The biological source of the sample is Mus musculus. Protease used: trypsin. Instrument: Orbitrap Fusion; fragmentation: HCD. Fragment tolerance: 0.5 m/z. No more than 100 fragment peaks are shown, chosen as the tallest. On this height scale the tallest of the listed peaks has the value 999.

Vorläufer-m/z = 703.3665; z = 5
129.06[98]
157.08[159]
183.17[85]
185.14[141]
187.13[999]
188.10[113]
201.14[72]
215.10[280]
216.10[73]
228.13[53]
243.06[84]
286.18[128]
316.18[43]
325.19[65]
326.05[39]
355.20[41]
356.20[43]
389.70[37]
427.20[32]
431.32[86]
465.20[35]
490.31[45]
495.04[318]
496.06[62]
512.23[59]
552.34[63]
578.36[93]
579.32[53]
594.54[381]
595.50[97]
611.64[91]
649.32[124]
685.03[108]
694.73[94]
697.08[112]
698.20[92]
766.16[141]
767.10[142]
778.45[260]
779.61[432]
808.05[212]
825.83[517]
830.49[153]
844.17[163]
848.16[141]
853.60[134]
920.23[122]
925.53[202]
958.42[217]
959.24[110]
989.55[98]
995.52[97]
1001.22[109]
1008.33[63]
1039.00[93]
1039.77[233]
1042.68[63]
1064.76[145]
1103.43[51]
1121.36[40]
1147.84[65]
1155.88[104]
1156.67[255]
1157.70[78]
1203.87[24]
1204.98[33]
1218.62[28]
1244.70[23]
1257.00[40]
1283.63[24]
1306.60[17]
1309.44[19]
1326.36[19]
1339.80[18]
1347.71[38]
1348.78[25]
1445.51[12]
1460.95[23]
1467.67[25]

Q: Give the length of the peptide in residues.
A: Length: 30 residues.

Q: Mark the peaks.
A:
ion	m/z
y3	431.32
y4	578.36
y5	649.32
y5++	325.19
y6	778.45
y6++	389.70
y8++	495.04
y9	1103.43
y9++	552.34
y10	1218.62
y11	1347.71
y12	1460.95
y14++	848.16
y24+++	958.42
y25+++	1001.22
y26+++	1039.00
b2	215.10
b3	286.18
b18+++	685.03
y1-H2O	157.08
a2	187.13
y15+++ or b11-H2O++	611.64
y11 isotope	1348.78

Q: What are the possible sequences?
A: {"TIALNQVEDVRTVLEHYALEDDPLEAFKQR": 0.99}

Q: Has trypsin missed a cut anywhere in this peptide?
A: 2 found, after R11 and K28.

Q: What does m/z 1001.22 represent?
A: Ion y25+++ is the peak at m/z 1001.22: the last 25 residues (QVEDVRTVLEHYALEDDPLEAFKQR), charge 3+.

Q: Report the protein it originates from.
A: Mitochondrial import inner membrane translocase subunit TIM50 (Timm50, Q9D880), residues 285 to 314.

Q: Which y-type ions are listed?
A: y3, y4, y5, y6, y8, y9, y10, y11, y12, y14, y24, y25 and y26.